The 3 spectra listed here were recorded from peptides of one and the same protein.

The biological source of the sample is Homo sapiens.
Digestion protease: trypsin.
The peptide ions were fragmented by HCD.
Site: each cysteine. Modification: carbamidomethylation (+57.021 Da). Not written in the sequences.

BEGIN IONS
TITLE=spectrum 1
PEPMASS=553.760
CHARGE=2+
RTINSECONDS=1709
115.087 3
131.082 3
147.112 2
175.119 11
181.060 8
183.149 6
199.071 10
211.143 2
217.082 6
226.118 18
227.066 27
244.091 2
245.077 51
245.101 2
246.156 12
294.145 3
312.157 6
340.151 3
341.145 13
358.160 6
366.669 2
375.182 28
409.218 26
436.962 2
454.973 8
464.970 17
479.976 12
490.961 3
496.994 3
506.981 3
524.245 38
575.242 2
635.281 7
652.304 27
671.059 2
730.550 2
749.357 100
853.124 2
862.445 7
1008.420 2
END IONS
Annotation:
- 175.12: y1 +R
- 246.16: y2 +A
- 409.22: y3 +Y
- 524.25: y4 +D
- 652.30: y5 +Q
- 749.36: y6 +P
- 375.18: y6(2+)
- 862.45: y7 +L
- 245.08: b2 +EN(deam)
- 358.16: b3 +L
- 635.28: y5-NH3
- 366.67: y6-NH3(2+)
- 227.07: b2-H2O
- 340.15: b3-H2O
- 217.08: a2
- 183.15: internal LP-CO
- 211.14: internal LP
- 226.12: internal PQ
- 244.09: internal QD
- 341.15: internal PQD
- 575.24: internal PQDYA
Best hit: EN(deam)LPQDYAR
Reliability: confident, 99%
Other possibilities: none found

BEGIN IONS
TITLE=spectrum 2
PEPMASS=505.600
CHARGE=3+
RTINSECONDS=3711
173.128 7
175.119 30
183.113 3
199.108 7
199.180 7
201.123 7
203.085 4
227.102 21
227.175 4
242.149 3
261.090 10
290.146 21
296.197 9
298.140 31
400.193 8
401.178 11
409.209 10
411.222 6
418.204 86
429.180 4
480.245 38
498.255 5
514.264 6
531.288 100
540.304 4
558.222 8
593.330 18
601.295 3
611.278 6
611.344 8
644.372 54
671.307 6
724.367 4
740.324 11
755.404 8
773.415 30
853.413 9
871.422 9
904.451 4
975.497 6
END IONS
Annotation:
- 175.12: y1 +R
- 290.15: y2 +D
- 418.20: y3 +Q
- 531.29: y4 +L
- 644.37: y5 +L
- 773.42: y6 +Q(deam)
- 904.45: y7 +M
- 975.50: y8 +A
- 601.30: y10(2+) +PE
- 201.12: b2 +IS
- 540.30: b5 +LPE
- 611.34: b6 +A
- 871.42: b8 +MQ(deam)
- 400.19: y3-H2O
- 401.18: y3-NH3
- 514.26: y4-NH3
- 755.40: y6-H2O
- 183.11: b2-H2O
- 296.20: b3-H2O
- 593.33: b6-H2O
- 724.37: b7-H2O
- 853.41: b8-H2O
- 173.13: a2
- 199.11: internal PE-CO
- 199.18: internal LL-CO
- 203.09: internal AM
- 227.10: internal PE
- 227.18: internal LL
- 242.15: internal LQ
- 261.09: internal MQ(deam)
- 298.14: internal PEA
- 411.22: internal LPEA
- 429.18: internal PEAM
- 558.22: internal PEAMQ(deam)
- 671.31: internal PEAMQ(deam)L
Best hit: ISLPEAMQ(deam)LLQDR
Reliability: confident, 99%
Other possibilities: none found

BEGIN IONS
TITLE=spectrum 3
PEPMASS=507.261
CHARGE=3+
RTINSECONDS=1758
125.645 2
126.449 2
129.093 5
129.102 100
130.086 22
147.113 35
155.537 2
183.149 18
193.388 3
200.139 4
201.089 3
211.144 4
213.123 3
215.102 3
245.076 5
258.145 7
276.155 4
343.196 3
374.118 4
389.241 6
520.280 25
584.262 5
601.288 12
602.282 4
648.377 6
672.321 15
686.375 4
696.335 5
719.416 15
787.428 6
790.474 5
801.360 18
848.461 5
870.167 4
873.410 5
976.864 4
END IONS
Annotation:
- 147.11: y1 +K
- 276.16: y2 +E
- 389.24: y3 +L
- 520.28: y4 +M
- 648.38: y5 +K
- 719.42: y6 +A
- 848.46: y7 +E
- 696.34: y12(2+)
- 343.20: b3 +KVD
- 601.29: b5 +EE
- 672.32: b6 +A
- 801.36: b7 +E
- 129.10: y1-H2O
- 130.09: y1-NH3
- 258.15: y2-H2O
- 211.14: b2-NH3
- 584.26: b5-NH3
- 200.14: internal AK
- 201.09: internal EA
- 215.10: internal VD
- 245.08: internal DE
- 374.12: internal DEE
Best hit: KVDEEAEAKMLEK
Reliability: confident, 99%
Other possibilities: none found

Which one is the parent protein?
Pre-rRNA-processing protein TSR1 homolog (TSR1, Q2NL82).

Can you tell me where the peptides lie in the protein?
ISLPEAMQLLQDR (94-106), KVDEEAEAKMLEK (462-474), ENLPQDYAR (518-526).

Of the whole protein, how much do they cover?
4%, that is 35 of 804 residues.